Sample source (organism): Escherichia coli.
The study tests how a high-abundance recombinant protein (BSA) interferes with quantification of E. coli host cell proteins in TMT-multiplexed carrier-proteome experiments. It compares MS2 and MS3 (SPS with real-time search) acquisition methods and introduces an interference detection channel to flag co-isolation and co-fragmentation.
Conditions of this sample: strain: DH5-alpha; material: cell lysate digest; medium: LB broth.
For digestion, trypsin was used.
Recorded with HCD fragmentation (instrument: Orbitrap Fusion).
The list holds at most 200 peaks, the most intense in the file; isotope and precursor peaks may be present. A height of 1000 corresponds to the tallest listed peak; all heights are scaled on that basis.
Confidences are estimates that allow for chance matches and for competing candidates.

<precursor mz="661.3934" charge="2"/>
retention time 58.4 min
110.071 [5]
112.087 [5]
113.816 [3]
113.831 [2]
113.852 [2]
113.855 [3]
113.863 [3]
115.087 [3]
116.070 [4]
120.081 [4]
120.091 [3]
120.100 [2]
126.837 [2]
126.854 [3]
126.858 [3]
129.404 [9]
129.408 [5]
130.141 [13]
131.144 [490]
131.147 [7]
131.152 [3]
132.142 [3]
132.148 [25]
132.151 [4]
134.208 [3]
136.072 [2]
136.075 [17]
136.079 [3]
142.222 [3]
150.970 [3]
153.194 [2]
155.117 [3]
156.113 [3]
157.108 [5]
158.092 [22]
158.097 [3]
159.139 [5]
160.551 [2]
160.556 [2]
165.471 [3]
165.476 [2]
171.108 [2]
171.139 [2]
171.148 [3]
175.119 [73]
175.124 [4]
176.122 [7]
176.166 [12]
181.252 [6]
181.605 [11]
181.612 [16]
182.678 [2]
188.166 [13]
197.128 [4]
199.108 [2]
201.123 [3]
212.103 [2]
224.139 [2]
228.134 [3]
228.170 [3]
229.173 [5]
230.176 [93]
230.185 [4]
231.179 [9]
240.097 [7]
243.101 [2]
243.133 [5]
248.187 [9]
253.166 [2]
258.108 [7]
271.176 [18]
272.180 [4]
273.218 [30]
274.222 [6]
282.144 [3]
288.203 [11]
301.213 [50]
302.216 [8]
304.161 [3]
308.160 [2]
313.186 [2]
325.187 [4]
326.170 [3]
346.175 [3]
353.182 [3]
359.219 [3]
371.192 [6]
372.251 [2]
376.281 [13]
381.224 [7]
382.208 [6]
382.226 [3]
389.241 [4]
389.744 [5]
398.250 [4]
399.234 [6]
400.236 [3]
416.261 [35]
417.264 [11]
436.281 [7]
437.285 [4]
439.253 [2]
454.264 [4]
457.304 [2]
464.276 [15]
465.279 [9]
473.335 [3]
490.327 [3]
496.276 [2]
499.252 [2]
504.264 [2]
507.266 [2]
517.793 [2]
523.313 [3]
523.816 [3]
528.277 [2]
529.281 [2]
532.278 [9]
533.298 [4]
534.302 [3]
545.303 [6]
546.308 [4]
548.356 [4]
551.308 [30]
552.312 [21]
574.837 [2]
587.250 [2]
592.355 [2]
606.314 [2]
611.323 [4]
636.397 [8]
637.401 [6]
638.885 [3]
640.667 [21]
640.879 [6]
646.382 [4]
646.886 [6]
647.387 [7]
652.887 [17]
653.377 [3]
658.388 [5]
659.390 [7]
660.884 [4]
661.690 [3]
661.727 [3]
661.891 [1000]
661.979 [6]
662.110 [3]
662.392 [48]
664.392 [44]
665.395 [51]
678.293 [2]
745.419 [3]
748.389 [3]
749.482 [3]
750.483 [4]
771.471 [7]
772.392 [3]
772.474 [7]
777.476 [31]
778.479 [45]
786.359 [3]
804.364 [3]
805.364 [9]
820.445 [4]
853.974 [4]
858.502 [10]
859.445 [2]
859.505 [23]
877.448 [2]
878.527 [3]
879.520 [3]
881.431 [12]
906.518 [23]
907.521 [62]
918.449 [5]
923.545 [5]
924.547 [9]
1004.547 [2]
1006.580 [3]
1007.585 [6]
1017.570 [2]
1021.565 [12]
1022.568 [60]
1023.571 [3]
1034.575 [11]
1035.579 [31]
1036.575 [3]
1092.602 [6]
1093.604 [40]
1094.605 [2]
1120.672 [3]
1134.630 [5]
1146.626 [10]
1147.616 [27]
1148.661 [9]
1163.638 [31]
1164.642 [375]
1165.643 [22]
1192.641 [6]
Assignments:
112.087: R-NH3 immonium
130.141: tag reporter
131.144: tag reporter
131.147: tag reporter
131.152: tag reporter
136.075: Y immonium
157.108: y1-H2O
158.092: y1-NH3
175.119: y1
176.122: y1+i
271.176: y2-NH3
272.180: y2-NH3+i
288.203: y2
353.182: int(LEQ-H2O)
371.192: int(LEQ)
398.250: y3-H2O
399.234: y3-NH3
400.236: y3-NH3+i
416.261: y3
417.264: y3+i
436.281: a2
437.285: a2+i
464.276: b2
465.279: b2+i
523.313: a3
528.277: y4-NH3
533.298: b3-H2O
545.303: y4
546.308: y4+i
551.308: b3
552.312: b3+i
646.382: b4-H2O
658.388: y5
664.392: b4
771.471: y6
777.476: b5
858.502: y7
906.518: b6
1004.547: y8-NH3
1006.580: a7
1021.565: y8
1034.575: b7
Rank 1: [+229.1629]-AYSLLEQLR, 99%
Theoretical neutral mass: 1320.7604 Da
Backbone bonds with an ion: 8 of 8
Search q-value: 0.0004
Protein's organism: Escherichia coli
Observed mass: 1320.772 Da
Stretches of unproven order: none